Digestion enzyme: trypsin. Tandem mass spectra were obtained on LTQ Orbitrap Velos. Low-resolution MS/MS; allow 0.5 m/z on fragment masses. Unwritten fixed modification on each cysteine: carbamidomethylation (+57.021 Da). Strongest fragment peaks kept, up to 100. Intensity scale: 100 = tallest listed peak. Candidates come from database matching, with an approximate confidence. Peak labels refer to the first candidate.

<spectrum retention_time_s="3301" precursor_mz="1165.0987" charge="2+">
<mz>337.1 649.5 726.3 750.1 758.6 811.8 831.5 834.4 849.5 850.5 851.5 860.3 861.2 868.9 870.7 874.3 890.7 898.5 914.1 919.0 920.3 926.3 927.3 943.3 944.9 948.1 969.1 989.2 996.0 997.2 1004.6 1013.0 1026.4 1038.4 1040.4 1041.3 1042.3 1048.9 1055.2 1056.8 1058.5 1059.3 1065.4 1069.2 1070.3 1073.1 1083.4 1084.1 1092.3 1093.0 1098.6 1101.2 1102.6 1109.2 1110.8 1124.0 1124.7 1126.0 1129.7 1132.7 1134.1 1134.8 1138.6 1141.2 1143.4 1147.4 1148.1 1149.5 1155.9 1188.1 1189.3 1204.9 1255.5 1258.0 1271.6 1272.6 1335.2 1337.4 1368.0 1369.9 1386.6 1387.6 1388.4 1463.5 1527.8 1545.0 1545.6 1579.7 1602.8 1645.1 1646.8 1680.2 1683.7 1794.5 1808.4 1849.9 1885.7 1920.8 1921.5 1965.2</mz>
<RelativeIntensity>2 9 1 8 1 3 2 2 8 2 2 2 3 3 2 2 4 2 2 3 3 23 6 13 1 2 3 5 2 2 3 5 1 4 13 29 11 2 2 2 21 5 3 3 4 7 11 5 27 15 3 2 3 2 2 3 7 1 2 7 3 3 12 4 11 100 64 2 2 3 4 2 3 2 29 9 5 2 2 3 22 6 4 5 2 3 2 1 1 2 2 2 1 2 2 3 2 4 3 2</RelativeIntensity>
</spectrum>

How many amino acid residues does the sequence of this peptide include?
22 residues.

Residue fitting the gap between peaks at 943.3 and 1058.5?
For a gap of 115.2, the match is aspartate (D), with residue mass 115.0.

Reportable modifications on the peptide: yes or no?
No, none to report.

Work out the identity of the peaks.
649.5,y7
831.5,y9-H2O
849.5,y9
850.5,y9 M+1
926.3,b9-NH3
927.3,b9-NH3 M+1
943.3,b9
1040.4,b10-H2O
1041.3,b10-NH3
1042.3,b10-NH3 M+1
1058.5,b10
1092.3,b21(2+) or y21-H2O(2+)
1101.2,y21(2+)
1124.7,y11
1271.6,y12
1272.6,y12 M+1
1386.6,y13
1387.6,y13 M+1
1463.5,b13-NH3
1579.7,b14
1920.8,b18-NH3

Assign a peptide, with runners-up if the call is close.
#1 QGSTQGRLDDFFKVTGSLSSAK - near certain, 99%

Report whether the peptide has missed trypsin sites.
Yes, 2; the enzyme did not cut after R7 and K13.

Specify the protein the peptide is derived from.
Flap endonuclease 1 (FEN1, P39748), residues 333 to 354.

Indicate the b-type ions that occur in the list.
b9, b10 and b14.

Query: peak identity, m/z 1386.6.
For m/z 1386.6, the assignment is y13: the last 13 residues (DFFKVTGSLSSAK), charge 1+.